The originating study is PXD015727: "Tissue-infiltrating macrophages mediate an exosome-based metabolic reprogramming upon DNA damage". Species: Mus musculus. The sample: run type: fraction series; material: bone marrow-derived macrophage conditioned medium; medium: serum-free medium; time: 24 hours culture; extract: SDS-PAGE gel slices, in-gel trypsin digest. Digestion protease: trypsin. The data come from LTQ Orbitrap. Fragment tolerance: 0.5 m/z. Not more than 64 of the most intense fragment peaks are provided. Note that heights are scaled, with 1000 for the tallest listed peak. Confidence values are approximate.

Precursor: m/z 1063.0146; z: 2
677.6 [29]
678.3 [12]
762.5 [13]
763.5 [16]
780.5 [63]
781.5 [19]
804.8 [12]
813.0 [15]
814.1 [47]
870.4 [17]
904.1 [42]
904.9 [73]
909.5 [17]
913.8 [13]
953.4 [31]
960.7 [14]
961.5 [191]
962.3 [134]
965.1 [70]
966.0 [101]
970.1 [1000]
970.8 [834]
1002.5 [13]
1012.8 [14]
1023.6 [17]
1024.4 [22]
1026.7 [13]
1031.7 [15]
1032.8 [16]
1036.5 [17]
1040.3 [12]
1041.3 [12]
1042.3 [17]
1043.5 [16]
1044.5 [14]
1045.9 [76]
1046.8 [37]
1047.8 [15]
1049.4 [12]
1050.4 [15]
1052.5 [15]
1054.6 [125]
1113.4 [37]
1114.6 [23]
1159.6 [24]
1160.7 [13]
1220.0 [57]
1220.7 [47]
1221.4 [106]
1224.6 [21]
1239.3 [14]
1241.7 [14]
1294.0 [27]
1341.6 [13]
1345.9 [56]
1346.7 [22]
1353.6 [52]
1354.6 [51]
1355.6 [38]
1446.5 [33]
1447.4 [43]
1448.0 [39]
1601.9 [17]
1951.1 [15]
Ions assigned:
y5	780.5
y8 +GFE	1113.4
y15(2+)	970.1
b12	1345.9
y9-NH3	1224.6
y5 M+1	781.5
Likeliest peptide: ADLSNNRLQGFEQQWYR
Posterior probability: 0.99
Modified residues: none; Chemical formula: C93H137N29O29; Matched intensity: 30%; Cleavages seen: 3 of 16; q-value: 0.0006; Source protein: Beta-glucuronidase (Gusb, P12265); Location: 49-65; Neutral mass: 2124.015 Da